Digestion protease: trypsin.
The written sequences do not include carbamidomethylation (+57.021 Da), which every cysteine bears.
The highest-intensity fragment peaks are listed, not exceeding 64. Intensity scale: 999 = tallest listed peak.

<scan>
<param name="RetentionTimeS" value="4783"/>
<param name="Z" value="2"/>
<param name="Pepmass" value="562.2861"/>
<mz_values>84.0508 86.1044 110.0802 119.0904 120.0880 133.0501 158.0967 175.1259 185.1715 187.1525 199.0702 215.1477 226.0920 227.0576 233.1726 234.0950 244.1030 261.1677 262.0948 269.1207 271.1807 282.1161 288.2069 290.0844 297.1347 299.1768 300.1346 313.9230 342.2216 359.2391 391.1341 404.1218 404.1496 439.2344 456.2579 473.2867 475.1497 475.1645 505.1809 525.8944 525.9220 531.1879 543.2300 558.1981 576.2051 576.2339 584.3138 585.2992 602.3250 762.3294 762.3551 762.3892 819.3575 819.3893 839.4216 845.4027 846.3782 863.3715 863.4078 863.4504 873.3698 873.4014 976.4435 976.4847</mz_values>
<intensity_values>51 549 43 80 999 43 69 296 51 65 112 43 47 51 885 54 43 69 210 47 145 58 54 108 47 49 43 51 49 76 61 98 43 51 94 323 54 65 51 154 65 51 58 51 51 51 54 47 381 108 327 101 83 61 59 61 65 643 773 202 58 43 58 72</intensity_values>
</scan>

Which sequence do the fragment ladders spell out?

The precursor, m/z 562.2861 with charge state 2+, has neutral mass 1122.558 Da.

For the y series, read from the C-terminus and start from water plus a proton (19.018):
y2 288.2069: +269.1891 = a gap (could be L/I + R, in either order)
y3 359.2391: +71.0322 = A
y4 473.2867: +114.0476 = N
y5 602.3250: +129.0383 = E
y6 762.3551: +160.0301 = C(+57.02)
y7 863.4078: +101.0527 = T
y8 976.4847: +113.0769 = L/I
Difference between MH+ and the last y ion: 147.08 = F

Sequence with mass gaps: FLTCENA(269.1891 Da). I and L are not distinguished.

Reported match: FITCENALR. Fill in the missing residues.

LR weighs 269.185, for the gap of 269.1891.
The peptide's calculated mass is 1122.549 Da.

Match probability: 0.99
Peak labels:
863.4078 y(7)
602.3250 y(5)
762.3551 y(6)
473.2867 y(4)
271.1807 y(2)-NH3
404.1218 internal-CEN
456.2579 y(4)-NH3
359.2391 y(3)
976.4847 y(8)
846.3782 y(7)-NH3
845.4027 y(7)-H2O
288.2069 y(2)
584.3138 y(5)-H2O
585.2992 y(5)-NH3